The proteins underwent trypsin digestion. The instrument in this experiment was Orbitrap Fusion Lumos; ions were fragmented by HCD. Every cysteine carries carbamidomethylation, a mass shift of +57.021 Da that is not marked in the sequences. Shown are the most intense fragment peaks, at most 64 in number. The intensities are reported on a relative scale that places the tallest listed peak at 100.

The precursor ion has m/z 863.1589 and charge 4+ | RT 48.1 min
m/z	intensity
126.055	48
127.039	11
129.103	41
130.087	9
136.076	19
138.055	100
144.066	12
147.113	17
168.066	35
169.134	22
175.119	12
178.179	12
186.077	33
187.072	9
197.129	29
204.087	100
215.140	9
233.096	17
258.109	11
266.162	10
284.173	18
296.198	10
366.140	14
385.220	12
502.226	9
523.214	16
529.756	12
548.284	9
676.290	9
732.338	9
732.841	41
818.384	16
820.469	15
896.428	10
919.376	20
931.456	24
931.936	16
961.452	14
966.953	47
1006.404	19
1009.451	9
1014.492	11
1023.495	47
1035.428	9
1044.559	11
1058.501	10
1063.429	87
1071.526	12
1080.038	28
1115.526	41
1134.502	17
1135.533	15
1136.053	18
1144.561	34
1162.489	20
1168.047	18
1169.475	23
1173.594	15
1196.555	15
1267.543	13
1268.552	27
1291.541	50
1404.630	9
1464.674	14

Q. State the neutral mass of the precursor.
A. (m/z − 1.00728) × 4 = 3448.606 Da.

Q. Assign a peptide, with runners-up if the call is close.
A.
  SREESSGEGSGVEILANRPYTDGPGGNGQYTHK: near certain

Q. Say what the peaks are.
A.
ion	m/z
y1-18	129.103
y1-17	130.087
imm(Y)	136.076
y1	147.113
internal GE	187.072
y2-18	266.162
y2	284.173
y3	385.220
b4	502.226
b11-18^2	523.214
y10^2	529.756
y4	548.284
b6	676.290
b9	919.376
y9	961.452
y18^2	966.953
b10	1006.404
y19-18^2	1014.492
y19^2	1023.495
y10	1058.501
b11	1063.429
y20-17^2	1071.526
y20^2	1080.038
y11	1115.526
y21-17^2	1136.053
y21^2	1144.561
b22^2	1168.047
b23^2	1196.555
b13	1291.541
b14	1404.630

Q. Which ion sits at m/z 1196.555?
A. Peak at m/z 1196.555, assigned b23^2: the first 23 residues (SREESSGEGSGVEILANRPYTDG), charge 2+.